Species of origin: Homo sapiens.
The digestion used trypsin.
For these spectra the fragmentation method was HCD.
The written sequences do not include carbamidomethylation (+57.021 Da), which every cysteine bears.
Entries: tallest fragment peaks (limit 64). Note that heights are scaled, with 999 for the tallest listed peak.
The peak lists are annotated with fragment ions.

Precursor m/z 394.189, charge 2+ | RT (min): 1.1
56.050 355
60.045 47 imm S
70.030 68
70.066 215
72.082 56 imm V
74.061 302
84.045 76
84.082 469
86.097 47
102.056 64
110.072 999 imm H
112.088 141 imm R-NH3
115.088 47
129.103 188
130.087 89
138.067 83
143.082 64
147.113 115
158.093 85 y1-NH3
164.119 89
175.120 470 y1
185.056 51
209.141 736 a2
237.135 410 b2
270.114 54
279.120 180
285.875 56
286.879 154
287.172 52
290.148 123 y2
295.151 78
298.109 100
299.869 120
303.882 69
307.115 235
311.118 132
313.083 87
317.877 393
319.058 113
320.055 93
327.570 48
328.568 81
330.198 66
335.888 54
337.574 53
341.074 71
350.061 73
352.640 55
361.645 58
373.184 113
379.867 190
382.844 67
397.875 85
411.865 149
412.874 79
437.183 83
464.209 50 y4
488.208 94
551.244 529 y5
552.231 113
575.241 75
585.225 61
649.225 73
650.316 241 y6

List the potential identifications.
  HVSSSDR [99%]

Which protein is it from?
TBC1 domain family member 23 (TBC1D23, Q9NUY8), residues 534 to 540.

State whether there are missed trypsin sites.
Missed cleavages: none.